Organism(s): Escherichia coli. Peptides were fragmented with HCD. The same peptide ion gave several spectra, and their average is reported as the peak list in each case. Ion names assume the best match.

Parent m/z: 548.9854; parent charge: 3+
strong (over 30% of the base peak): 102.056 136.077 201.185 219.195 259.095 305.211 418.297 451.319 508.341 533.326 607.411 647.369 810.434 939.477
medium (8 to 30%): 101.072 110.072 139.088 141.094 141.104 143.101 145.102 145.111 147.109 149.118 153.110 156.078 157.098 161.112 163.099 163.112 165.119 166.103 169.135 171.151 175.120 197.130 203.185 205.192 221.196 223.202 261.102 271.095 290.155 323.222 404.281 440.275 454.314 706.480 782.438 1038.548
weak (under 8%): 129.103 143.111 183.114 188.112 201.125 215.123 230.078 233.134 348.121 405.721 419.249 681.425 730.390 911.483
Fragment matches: 102.056 [imm E], 136.077 [imm Y], 305.211 [cleaved tag], 418.297 [b1+], 451.319 [y1+], 508.341 [y2+], 533.326 [b2+], 607.411 [y3+], 647.369 [b3+], 706.480 [y4+], 782.438 [a4+], 810.434 [b4+], 911.483 [a5+], 939.477 [b5+], 1038.548 [b6+]
Likeliest peptide: [+304.2054]-IDNYEVVGK[+304.2054]
Posterior probability: 99%
Close rivals: none found
PTMs: an iTRAQ 8-plex tag on the N-terminus and an iTRAQ 8-plex tag on K9
Calculated mass: 1643.9344 Da
Backbone bonds with an ion: 8 of 8
From protein: Aspartate carbamoyltransferase regulatory chain (pyrI, P0A7F3)
Protein positions: 86-94
Order not shown by the fragments: none